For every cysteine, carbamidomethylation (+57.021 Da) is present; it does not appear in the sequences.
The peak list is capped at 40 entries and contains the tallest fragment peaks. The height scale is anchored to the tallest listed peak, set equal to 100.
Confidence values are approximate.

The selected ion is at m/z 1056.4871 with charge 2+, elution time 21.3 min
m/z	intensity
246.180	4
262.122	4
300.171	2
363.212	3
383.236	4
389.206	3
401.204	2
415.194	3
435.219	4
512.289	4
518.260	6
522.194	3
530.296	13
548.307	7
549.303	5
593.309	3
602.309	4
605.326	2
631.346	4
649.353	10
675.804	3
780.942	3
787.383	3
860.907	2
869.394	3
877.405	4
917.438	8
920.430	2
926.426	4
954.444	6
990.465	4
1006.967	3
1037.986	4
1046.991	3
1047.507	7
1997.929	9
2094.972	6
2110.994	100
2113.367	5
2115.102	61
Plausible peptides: {"FITSVTPSIQHDYTMEGW": 0.90}
Formula: C96H138N22O30S; Mass error: -3.5 ppm; Share of listed intensity explained: 19%; Cleavages seen: 6 of 17; Measured neutral mass: 2110.960 Da; Order not shown by the fragments: F1-I2, T3-V5, P7-T14, M15-E16
Peak assignments: y2 = 262.122; y4 = 522.194; b5-H2O = 530.296; b5 = 548.307; b6-H2O = 631.346; b6 = 649.353; b14-NH3²⁺ = 787.383; b16-NH3²⁺ = 917.438; y16²⁺ = 926.426; b17²⁺ = 954.444

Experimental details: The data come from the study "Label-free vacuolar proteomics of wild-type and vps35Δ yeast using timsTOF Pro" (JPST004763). Organism: Saccharomyces cerevisiae. Vacuoles were isolated from wild-type and vps35 deletion Saccharomyces cerevisiae grown to stationary phase and analysed by label-free proteomics. The aim was to identify retromer cargoes that accumulate in vacuoles when the retromer subunit Vps35 is missing. Experimental condition: strain: BY4741; material: isolated vacuoles; genotype: vps35 deletion; time: stationary phase. Cleavage enzyme: trypsin. The measurements were made on timsTOF Pro.